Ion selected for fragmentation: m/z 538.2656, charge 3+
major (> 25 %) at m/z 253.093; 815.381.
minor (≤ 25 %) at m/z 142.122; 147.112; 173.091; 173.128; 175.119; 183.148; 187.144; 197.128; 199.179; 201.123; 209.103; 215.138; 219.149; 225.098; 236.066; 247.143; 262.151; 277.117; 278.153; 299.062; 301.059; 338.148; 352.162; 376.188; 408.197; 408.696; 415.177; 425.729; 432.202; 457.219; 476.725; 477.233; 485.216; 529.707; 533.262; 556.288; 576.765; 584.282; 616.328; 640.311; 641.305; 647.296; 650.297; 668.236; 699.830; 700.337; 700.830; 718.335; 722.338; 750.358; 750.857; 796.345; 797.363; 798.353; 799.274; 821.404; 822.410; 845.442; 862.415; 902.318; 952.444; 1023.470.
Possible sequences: {"ITVFEAHPAGGTPC[+57.0215]R": "90%"}
Mods: carbamidomethylation on C14; Precursor mass error: -4.8 ppm; Share of listed intensity explained: 57%; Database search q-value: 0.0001; Protein match: Putative glutamate--cysteine ligase 2 (Bd2263, Q6MKW4)
Assignments:
- internal TV-CO, 173.13
- y1, 175.12
- a2, 187.14
- b2-H2O, 197.13
- internal TV, 201.12
- internal AH, 209.10
- b2, 215.14
- internal VF-CO, 219.15
- internal VF, 247.14
- internal FE, 277.12
- internal EAH, 338.15
- internal VFE, 376.19
- y8++, 408.20
- y8++ isotope, 408.70
- y3-NH3, 415.18
- y3, 432.20
- y9++, 476.73
- internal TVFE, 477.23
- internal FEAH, 485.22
- y11++, 576.77
- y6, 647.30
- y12++, 650.30
- y13++, 699.83
- y7, 718.34
- y14++, 750.36
- y14++ isotope, 750.86
- y8-H2O, 797.36
- y8-NH3, 798.35
- y8, 815.38
- y9, 952.44
- y10, 1023.47

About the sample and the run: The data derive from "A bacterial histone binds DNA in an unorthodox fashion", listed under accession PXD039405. Conditions of this sample: organism: Bdellovibrio bacteriovorus; material: cells; extract: whole cell extract; method: Q Exactive, HCD, 120 min gradient. Proteins were digested with trypsin. Fragmentation used: HCD.